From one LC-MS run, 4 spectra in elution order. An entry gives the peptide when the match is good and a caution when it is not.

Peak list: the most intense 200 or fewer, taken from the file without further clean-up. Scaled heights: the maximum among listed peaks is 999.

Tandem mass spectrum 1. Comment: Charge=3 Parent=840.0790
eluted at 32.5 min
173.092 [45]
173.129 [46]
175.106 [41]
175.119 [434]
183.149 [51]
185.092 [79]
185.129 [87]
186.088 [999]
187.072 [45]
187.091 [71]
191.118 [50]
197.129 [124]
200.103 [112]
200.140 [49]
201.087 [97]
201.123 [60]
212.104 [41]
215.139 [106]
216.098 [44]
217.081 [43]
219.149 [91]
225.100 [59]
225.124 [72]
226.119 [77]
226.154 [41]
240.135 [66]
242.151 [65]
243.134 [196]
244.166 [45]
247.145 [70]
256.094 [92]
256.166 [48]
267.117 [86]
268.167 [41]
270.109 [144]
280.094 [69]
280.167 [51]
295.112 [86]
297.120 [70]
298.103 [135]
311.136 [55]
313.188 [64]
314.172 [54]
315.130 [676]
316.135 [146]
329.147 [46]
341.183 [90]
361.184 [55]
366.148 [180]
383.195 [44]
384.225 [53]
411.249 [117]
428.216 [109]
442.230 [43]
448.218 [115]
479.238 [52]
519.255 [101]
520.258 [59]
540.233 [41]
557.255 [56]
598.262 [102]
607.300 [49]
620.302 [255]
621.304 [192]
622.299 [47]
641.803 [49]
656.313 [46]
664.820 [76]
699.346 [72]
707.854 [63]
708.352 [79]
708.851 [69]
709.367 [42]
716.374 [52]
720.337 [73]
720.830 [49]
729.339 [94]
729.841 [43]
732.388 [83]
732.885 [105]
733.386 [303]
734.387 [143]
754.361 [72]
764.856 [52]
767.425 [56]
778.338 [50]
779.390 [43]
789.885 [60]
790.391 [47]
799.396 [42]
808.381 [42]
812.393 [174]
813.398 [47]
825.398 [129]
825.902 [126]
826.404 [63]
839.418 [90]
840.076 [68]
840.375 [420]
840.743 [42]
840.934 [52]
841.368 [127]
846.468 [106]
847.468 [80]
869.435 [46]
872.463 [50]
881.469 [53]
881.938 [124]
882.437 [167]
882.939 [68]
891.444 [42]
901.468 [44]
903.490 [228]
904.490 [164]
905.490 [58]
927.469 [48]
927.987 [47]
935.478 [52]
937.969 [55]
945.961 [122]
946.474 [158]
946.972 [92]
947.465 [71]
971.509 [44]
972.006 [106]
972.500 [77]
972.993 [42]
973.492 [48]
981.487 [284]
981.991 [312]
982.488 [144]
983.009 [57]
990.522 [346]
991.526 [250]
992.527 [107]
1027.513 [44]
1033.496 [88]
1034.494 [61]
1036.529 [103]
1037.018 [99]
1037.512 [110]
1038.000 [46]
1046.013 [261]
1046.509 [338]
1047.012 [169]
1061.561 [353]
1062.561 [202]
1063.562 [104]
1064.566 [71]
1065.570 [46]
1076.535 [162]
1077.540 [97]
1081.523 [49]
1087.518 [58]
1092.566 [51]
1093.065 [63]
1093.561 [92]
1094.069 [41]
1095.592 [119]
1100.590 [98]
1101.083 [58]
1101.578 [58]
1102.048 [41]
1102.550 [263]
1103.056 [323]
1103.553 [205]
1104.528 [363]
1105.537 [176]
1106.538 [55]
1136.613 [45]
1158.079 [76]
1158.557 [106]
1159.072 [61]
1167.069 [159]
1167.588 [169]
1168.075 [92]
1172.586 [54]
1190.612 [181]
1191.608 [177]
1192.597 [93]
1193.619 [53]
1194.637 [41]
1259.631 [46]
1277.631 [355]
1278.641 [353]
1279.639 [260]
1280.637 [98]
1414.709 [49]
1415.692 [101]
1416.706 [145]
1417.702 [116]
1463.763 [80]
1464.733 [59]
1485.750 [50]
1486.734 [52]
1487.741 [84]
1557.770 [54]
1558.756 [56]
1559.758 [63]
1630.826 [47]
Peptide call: none found

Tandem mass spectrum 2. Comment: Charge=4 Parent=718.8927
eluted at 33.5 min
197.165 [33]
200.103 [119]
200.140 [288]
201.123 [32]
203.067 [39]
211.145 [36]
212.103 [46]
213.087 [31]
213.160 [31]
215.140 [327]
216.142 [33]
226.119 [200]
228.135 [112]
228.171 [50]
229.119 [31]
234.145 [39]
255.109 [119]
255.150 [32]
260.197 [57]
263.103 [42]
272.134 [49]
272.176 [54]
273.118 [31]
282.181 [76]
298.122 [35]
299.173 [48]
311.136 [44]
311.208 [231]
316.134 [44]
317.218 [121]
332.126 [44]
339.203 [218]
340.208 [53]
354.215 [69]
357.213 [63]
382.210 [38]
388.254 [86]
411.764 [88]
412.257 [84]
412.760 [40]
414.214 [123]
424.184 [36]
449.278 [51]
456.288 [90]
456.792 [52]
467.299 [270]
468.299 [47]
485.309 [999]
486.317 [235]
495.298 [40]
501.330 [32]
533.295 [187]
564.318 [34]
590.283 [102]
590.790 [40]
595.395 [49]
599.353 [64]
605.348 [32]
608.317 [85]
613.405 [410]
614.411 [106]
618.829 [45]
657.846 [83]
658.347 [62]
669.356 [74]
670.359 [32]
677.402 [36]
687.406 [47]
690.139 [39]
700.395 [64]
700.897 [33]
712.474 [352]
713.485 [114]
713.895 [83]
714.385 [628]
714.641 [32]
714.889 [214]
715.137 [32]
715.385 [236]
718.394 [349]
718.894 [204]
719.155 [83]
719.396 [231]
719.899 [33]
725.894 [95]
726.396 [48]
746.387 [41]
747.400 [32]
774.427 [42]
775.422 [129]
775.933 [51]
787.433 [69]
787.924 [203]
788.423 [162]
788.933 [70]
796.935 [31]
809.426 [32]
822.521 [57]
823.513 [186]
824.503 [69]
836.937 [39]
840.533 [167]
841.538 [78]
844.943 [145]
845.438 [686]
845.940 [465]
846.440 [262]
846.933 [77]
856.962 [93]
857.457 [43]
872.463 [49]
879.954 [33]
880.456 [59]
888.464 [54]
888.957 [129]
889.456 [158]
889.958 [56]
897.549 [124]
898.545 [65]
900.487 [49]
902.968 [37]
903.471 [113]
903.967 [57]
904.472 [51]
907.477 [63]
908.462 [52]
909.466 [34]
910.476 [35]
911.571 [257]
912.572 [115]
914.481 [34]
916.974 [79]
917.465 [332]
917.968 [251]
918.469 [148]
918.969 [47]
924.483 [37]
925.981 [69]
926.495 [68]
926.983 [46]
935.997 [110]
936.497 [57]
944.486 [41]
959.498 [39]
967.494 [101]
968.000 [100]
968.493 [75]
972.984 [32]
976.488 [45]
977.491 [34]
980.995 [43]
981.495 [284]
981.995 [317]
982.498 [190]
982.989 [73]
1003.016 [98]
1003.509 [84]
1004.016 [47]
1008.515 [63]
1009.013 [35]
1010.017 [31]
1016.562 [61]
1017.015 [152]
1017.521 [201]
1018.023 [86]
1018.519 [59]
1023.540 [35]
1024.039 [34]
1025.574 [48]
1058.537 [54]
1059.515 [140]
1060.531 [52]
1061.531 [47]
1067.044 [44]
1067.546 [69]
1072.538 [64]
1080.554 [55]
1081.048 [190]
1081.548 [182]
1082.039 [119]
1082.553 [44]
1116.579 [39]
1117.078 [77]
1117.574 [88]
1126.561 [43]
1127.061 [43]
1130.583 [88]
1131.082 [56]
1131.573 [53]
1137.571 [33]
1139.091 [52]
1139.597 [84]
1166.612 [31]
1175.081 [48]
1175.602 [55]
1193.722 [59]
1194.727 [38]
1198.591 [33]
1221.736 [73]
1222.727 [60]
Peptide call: DRLTIN[+0.9840]MVDRVLFDSGQAQVKPAGLK
Estimated probability: 95%
Matched intensity: 59%
Fragment annotation: 260.197 (y2), 317.218 (y3), 388.254 (y4), 485.309 (y5), 613.405 (y6), 712.474 (y7), 840.533 (y8), 911.571 (y9), 456.288 (y9^2+), 605.348 (y17^3+), 690.139 (y25^4+), 272.134 (b2), 599.353 (b5), 714.385 (b6), 944.486 (b8), 1059.515 (b9), 608.317 (b10^2+), 657.846 (b11^2+), 787.924 (b13^2+), 845.438 (b14^2+), 888.957 (b15^2+), 917.465 (b16^2+), 981.495 (b17^2+), 1017.015 (b18^2+), 1081.048 (b19^2+), 1130.583 (b20^2+), 823.513 (y8-NH3), 412.257 (y8-NH3^2+), 255.109 (b2-NH3), 414.214 (b7-H2O^2+), 1198.591 (b10-NH3), 879.954 (b15-H2O^2+), 908.462 (b16-H2O^2+), 972.984 (b17-NH3^2+), 1072.538 (b19-NH3^2+), 714.641 (prec-NH3^4+), 718.894 (prec^4+), 200.103 (internal QA), 200.140 (internal QV-CO), 201.123 (internal IN[+0.9840]-CO), 203.067 (internal DS), 213.160 (internal VL), 215.140 (internal LT), 226.119 (internal PAG), 228.135 (internal QV), 228.171 (internal VK), 229.119 (internal IN[+0.9840]), 263.103 (internal FD), 273.118 (internal SGQ), 299.173 (internal AQV), 339.203 (internal PAGL), 354.215 (internal KPAG), 216.142 (internal LT isotope), 340.208 (internal PAGL isotope), 412.760 (y8-NH3^2+ isotope), 456.792 (y9^2+ isotope), 486.317 (y5 isotope), 614.411 (y6 isotope), 658.347 (b11^2+ isotope), 788.423 (b13^2+ isotope), 841.538 (y8 isotope), 845.940 (b14^2+ isotope), 846.440 (b14^2+ 2nd isotope), 880.456 (b15-H2O^2+ isotope), 889.456 (b15^2+ isotope), 889.958 (b15^2+ 2nd isotope), 912.572 (y9 isotope), 917.968 (b16^2+ isotope), 918.469 (b16^2+ 2nd isotope), 918.969 (b16^2+ 3rd isotope), 981.995 (b17^2+ isotope), 982.498 (b17^2+ 2nd isotope), 1017.521 (b18^2+ isotope), 1018.023 (b18^2+ 2nd isotope), 1018.519 (b18^2+ 3rd isotope), 1081.548 (b19^2+ isotope), 1131.082 (b20^2+ isotope)

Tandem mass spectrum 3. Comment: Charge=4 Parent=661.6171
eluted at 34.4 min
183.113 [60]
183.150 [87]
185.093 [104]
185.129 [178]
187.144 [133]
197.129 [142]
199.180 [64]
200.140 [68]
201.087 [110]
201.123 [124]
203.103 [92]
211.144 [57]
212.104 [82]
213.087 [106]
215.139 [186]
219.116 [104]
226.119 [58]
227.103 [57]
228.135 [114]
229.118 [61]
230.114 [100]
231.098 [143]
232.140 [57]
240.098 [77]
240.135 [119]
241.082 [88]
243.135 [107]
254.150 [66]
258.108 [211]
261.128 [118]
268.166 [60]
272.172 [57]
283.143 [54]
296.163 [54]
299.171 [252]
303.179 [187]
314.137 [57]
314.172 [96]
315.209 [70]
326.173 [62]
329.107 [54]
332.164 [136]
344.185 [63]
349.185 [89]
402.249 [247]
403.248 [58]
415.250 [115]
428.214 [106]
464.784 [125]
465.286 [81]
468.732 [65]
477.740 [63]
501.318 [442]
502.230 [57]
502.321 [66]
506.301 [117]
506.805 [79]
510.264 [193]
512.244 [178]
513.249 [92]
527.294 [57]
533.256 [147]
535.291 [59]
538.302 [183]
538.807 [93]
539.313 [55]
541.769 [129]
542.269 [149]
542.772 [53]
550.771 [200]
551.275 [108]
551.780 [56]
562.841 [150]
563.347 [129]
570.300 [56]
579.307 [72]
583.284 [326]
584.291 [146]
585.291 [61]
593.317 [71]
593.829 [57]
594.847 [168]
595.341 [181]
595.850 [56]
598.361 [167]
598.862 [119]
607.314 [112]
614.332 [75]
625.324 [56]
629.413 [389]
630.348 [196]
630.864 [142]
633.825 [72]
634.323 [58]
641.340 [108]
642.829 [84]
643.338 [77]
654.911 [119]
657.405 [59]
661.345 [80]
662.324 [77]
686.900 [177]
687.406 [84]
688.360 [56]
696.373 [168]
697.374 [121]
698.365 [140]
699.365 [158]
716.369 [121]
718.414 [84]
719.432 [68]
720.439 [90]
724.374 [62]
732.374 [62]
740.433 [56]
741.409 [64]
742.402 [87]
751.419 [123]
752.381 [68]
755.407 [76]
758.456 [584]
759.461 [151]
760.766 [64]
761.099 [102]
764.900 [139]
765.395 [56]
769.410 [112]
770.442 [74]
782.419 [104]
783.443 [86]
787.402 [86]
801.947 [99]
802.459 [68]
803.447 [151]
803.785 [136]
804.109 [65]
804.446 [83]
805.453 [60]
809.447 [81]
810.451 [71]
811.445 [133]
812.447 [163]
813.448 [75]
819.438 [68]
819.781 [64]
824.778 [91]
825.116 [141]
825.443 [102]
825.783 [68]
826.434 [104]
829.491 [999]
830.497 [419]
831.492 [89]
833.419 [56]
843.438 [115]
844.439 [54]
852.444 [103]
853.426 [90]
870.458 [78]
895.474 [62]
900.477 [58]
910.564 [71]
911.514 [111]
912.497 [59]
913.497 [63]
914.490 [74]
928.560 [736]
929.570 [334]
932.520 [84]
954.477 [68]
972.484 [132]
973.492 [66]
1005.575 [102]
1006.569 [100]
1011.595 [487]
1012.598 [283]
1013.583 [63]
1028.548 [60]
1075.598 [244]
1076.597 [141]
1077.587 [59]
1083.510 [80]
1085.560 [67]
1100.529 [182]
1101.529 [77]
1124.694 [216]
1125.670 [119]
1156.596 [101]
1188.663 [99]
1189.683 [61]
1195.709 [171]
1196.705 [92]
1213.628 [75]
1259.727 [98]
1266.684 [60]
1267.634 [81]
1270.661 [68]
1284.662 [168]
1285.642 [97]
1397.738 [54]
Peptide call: AVQEIRNQTTELALM[+15.9949]VAEKVVQR selected as M+1
Estimated probability: 98%
Matched intensity: 43%
Fragment annotation: 303.179 (y2), 402.249 (y3), 501.318 (y4), 629.413 (y5), 315.209 (y5^2+), 758.456 (y6), 829.491 (y7), 415.250 (y7^2+), 928.560 (y8), 464.784 (y8^2+), 1075.598 (y9), 538.302 (y9^2+), 1188.663 (y10), 594.847 (y10^2+), 1259.727 (y11), 630.348 (y11^2+), 686.900 (y12^2+), 751.419 (y13^2+), 801.947 (y14^2+), 824.778 (y21^3+), 299.171 (b3), 428.214 (b4), 811.445 (b7), 1270.661 (b11), 740.433 (y6-H2O), 812.447 (y7-NH3), 910.564 (y8-H2O), 911.514 (y8-NH3), 1011.595 (y9-CH4SO), 506.301 (y9-CH4SO^2+), 562.841 (y10-CH4SO^2+), 598.361 (y11-CH4SO^2+), 719.432 (y13-CH4SO^2+), 296.163 (internal ELA-H2O), 314.172 (internal ELA), 326.173 (internal TEL-H2O), 332.164 (internal ALM[+15.9949]), 344.185 (internal TEL), 527.294 (internal QEIR), 465.286 (y8^2+ isotope), 502.321 (y4 isotope), 506.805 (y9-CH4SO^2+ isotope), 538.807 (y9^2+ isotope), 539.313 (y9^2+ 2nd isotope), 563.347 (y10-CH4SO^2+ isotope), 598.862 (y11-CH4SO^2+ isotope), 687.406 (y12^2+ isotope), 759.461 (y6 isotope), 813.448 (y7-NH3 isotope), 825.116 (y21^3+ isotope), 825.443 (y21^3+ 2nd isotope), 825.783 (y21^3+ 3rd isotope), 830.497 (y7 isotope), 929.570 (y8 isotope), 1012.598 (y9-CH4SO isotope), 1076.597 (y9 isotope)

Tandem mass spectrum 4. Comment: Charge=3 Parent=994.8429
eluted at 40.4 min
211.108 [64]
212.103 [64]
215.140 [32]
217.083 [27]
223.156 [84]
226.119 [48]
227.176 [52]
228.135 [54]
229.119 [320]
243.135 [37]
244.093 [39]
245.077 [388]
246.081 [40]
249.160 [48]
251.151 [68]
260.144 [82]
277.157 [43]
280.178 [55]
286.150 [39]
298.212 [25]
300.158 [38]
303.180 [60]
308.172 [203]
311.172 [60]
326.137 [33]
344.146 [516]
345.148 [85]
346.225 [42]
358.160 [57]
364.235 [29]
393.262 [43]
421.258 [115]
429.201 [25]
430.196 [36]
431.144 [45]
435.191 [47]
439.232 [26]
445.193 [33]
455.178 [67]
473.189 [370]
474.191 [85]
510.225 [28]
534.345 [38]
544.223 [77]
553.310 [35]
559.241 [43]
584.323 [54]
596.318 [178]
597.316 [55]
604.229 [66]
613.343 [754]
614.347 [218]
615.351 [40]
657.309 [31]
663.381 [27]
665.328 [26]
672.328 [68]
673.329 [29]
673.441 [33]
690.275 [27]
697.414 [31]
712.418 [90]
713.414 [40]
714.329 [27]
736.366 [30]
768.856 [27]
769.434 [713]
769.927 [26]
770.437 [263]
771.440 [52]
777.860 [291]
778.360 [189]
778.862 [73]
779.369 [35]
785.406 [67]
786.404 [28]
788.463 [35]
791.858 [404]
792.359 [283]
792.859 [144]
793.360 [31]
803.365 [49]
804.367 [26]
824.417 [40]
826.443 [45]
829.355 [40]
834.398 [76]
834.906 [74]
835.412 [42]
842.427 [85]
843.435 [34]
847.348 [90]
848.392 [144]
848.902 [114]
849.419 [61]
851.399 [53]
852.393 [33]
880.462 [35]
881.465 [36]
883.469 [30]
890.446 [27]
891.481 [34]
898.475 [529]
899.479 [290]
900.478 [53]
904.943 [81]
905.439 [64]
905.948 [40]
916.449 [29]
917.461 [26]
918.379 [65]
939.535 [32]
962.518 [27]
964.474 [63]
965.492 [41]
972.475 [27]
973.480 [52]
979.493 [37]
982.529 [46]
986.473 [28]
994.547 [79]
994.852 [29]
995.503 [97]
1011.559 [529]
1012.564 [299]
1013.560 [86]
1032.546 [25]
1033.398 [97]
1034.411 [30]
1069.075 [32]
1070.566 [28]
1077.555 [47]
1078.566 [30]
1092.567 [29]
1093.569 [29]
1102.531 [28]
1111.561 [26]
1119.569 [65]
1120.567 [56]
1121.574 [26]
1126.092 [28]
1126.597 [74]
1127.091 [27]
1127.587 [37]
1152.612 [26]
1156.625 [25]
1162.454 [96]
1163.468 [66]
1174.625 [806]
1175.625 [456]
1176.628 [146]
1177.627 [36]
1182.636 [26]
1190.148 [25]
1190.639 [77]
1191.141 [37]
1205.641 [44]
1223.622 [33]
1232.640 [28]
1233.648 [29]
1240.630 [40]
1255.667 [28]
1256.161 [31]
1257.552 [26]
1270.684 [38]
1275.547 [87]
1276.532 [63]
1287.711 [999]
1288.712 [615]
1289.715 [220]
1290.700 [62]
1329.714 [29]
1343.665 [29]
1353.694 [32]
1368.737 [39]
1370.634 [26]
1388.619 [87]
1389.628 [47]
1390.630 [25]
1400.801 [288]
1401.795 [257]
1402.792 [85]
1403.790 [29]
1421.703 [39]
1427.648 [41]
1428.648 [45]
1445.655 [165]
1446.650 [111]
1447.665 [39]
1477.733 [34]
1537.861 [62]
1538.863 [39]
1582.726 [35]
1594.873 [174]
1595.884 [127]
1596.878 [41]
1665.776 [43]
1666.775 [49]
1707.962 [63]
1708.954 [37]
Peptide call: [+27.9949]-SIDEMKDADELIGHILYLEGVPNVQR
Estimated probability: 90%
Matched intensity: 76%
Fragment annotation: 303.180 (y2), 613.343 (y5), 712.418 (y6), 769.434 (y7), 898.475 (y8), 1011.559 (y9), 1174.625 (y10), 1287.711 (y11), 1400.801 (y12), 1537.861 (y13), 1594.873 (y14), 1707.962 (y15), 1126.092 (y20^2+), 1190.148 (y21^2+), 1255.667 (y22^2+), 229.119 (b2), 344.146 (b3), 473.189 (b4), 604.229 (b5), 847.348 (b7), 918.379 (b8), 1162.454 (b10), 1275.547 (b11), 1388.619 (b12), 1445.655 (b13), 1582.726 (b14), 791.858 (b14^2+), 848.392 (b15^2+), 904.943 (b16^2+), 986.473 (b17^2+), 286.150 (y2-NH3), 596.318 (y5-NH3), 880.462 (y8-H2O), 1156.625 (y10-H2O), 1270.684 (y11-NH3), 211.108 (b2-H2O), 326.137 (b3-H2O), 455.178 (b4-H2O), 1257.552 (b11-H2O), 1370.634 (b12-H2O), 1427.648 (b13-H2O), 714.329 (b13-H2O^2+), 445.193 (a4), 212.103 (internal PN), 215.140 (internal EL-CO), 217.083 (internal DE-CO), 223.156 (internal HI-CO), 227.176 (internal LI), 228.135 (internal VQ), 243.135 (internal EL), 245.077 (internal DE), 249.160 (internal LY-CO), 251.151 (internal HI), 260.144 (internal MK), 277.157 (internal LY), 300.158 (internal LEG), 308.172 (internal IGH), 311.172 (internal VPN), 358.160 (internal IDE), 364.235 (internal HIL), 421.258 (internal LIGH), 429.201 (internal ADEL), 430.196 (internal KDAD), 431.144 (internal DADE), 439.232 (internal PNVQ), 246.081 (internal DE isotope), 345.148 (b3 isotope), 474.191 (b4 isotope), 597.316 (y5-NH3 isotope), 614.347 (y5 isotope), 615.351 (y5 2nd isotope), 770.437 (y7 isotope), 771.440 (y7 2nd isotope), 792.359 (b14^2+ isotope), 792.859 (b14^2+ 2nd isotope), 793.360 (b14^2+ 3rd isotope), 881.465 (y8-H2O isotope), 899.479 (y8 isotope), 900.478 (y8 2nd isotope), 905.439 (b16^2+ isotope), 905.948 (b16^2+ 2nd isotope), 1012.564 (y9 isotope), 1013.560 (y9 2nd isotope), 1126.597 (y20^2+ isotope), 1127.091 (y20^2+ 2nd isotope), 1127.587 (y20^2+ 3rd isotope), 1175.625 (y10 isotope), 1176.628 (y10 2nd isotope), 1177.627 (y10 3rd isotope), 1256.161 (y22^2+ isotope), 1288.712 (y11 isotope), 1289.715 (y11 2nd isotope), 1389.628 (b12 isotope), 1390.630 (b12 2nd isotope), 1401.795 (y12 isotope), 1402.792 (y12 2nd isotope), 1403.790 (y12 3rd isotope), 1428.648 (b13-H2O isotope), 1446.650 (b13 isotope), 1447.665 (b13 2nd isotope), 1538.863 (y13 isotope), 1595.884 (y14 isotope), 1596.878 (y14 2nd isotope), 1708.954 (y15 isotope)

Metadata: The sample was obtained from Nitrospira moscoviensis. The sample: strain: M-1; genome: NZ_CP011801.1; material: cells; medium: NOB mineral salts medium with nitrite; setting: membrane bioreactor, steady state; extract: membrane protein fraction (DDM solubilised). Peptides were generated by digestion with trypsin. Spectra from Q Exactive.